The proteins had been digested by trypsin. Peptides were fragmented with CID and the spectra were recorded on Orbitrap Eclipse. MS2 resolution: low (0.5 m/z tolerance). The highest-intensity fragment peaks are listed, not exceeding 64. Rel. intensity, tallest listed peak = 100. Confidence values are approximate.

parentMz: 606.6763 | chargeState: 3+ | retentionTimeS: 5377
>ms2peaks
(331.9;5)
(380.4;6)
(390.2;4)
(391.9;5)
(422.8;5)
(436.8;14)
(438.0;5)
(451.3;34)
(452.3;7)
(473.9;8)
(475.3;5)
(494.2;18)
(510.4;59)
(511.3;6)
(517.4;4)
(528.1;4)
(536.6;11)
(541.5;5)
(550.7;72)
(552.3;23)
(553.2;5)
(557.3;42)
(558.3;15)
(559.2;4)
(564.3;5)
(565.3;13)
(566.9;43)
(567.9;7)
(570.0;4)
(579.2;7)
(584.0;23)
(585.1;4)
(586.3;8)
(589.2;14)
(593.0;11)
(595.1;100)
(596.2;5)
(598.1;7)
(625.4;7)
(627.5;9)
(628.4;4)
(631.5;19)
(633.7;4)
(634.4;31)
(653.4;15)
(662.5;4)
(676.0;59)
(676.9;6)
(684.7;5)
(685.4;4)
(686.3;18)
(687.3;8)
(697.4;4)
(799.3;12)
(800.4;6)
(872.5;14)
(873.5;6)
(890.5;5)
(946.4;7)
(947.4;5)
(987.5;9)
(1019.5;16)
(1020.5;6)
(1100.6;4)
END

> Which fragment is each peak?
436.8: b5++
473.9: y8++
510.4: b6++
557.3: y5
558.3: y5 iso1
565.3: b2
566.9: b7++
627.5: y11++
631.5: b8++
634.4: a3
686.3: y6
687.3: y6 iso1
799.3: y7
800.4: y7 iso1
872.5: b5
873.5: b5 iso1
946.4: y8
947.4: y8 iso1
1019.5: b6
1020.5: b6 iso1

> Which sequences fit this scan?
[+304.2071]-M[+15.9949]LPPLFLEPGDLR (0.99)

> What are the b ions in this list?
b2, b5, b6, b7 and b8.

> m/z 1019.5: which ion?
Ion: b6. m/z: 1019.5. Corresponds to the first 6 residues (MLPPLF), charge 1+.

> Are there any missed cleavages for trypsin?
It has none.

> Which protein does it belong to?
Cytochrome c oxidase subunit 2 (MT-CO2, P00403), residues 122 to 134.